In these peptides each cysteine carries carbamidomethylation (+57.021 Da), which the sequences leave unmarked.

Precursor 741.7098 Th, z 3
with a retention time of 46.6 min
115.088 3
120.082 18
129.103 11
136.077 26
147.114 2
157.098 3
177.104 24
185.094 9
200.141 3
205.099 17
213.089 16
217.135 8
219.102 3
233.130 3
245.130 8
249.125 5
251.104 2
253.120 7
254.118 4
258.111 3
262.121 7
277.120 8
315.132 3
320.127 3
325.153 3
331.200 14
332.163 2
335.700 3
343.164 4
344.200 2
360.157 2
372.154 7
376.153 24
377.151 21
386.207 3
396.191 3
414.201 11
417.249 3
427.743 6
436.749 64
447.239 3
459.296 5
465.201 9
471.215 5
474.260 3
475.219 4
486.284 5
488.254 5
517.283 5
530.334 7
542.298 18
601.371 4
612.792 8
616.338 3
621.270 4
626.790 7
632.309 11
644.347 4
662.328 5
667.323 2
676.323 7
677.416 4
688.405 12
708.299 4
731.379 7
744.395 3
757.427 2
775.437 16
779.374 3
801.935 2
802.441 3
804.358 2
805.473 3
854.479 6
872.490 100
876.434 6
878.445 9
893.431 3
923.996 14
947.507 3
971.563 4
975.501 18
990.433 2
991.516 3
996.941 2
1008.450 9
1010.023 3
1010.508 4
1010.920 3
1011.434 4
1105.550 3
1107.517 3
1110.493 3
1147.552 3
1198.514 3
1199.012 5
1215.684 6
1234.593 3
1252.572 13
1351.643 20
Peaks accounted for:
m/z 147.114: y1 +K
m/z 331.200: y3 +PS
m/z 459.296: y4 +K
m/z 530.334: y5 +A
m/z 601.371: y6 +A
m/z 688.405: y7 +S
m/z 775.437: y8 +S
m/z 872.490: y9 +P
m/z 436.749: y9²⁺
m/z 971.563: y10 +V
m/z 486.284: y10²⁺
m/z 1215.684: y12 +PF
m/z 801.935: y16²⁺
m/z 923.996: y18²⁺ +PF
m/z 1010.023: y20²⁺ +GD
m/z 205.099: b2 +GF
m/z 262.121: b3 +G
m/z 377.151: b4 +D
m/z 621.270: b6 +PF
m/z 708.299: b7 +S
m/z 1008.450: b10 +GKD
m/z 1252.572: b12 +PF
m/z 626.790: b12²⁺
m/z 1351.643: b13 +V
m/z 676.323: b13²⁺
m/z 129.103: y1-H2O
m/z 157.098: y3-H2O²⁺
m/z 335.700: y7-H2O²⁺
m/z 757.427: y8-H2O
m/z 854.479: y9-H2O
m/z 427.743: y9-H2O²⁺
m/z 990.433: b10-H2O
m/z 667.323: b13-H2O²⁺
m/z 177.104: a2
m/z 185.094: PS internal
m/z 200.141: AK internal
m/z 213.089: DP internal
m/z 217.135: PF-CO internal
m/z 245.130: PF internal
m/z 320.127: FGD internal
m/z 332.163: PFS internal
m/z 343.164: PSSA internal
m/z 344.200: PFV internal
m/z 360.157: DPF internal
m/z 414.201: PSSAA internal
m/z 488.254: KDPF internal
m/z 517.283: PFSGK internal
m/z 542.298: PSSAAK internal
m/z 632.309: PFSGKD internal
m/z 120.082: imm F
m/z 802.441: y16²⁺ M+1
Proposed sequence: GFGDPFSGKDPFVPSSAAKPSK
How sure: 99%
Modified residues: none | Molecular formula: C102H151N25O31 | Precursor error: +3.1 ppm | Matched intensity: 69% | Protein's organism: Homo sapiens | Stretches of unproven order: G1-F2, P5-F6, G8-D10, P11-F12, P20-S21

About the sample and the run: Sample origin: Homo sapiens. Proteolysis: trypsin. How were the ions fragmented? By HCD.